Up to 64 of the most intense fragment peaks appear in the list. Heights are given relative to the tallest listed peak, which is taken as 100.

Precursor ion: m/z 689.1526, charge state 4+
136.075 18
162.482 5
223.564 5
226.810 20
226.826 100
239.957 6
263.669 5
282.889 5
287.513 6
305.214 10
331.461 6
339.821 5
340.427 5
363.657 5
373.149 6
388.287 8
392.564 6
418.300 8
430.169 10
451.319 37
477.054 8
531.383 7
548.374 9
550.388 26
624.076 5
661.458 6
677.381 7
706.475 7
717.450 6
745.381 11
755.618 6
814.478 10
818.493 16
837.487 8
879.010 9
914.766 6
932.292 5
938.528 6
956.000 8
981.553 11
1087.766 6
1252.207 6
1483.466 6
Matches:
1. (+304.21)-IIADTYVDK(+304.21)EFGSGVVK(+304.21) [0.99]
PTMs: a TMTpro tag on the N-terminus, a TMTpro tag on K9 and a TMTpro tag on K17
Calculated monoisotopic mass: 2752.5833 Da
Precursor mass error: -0.7 ppm
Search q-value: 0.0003
Organism: Bdellovibrio bacteriovorus
Observed mass: 2752.581 Da
Identified fragments:
451.319  y1
550.388  y2
136.075  Imm-Y
818.493  b5
981.553  b6
305.214  tag ion
814.478  b9++
879.010  b10++
418.300  b1
837.487  y10++
706.475  y4
677.381  internal-DK(+304.21)E
531.383  b2
717.450  b4

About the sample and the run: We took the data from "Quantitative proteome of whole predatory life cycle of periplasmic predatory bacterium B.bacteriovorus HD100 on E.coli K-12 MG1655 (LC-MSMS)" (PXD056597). The sample analysed here came from Bdellovibrio bacteriovorus HD100. Experimental condition: strain: HD100 and K-12 MG1655; material: cell pellet; genotype: wild type; medium: Ca/HEPES buffer. The digestion used trypsin. The measurements were made on Orbitrap Fusion Lumos.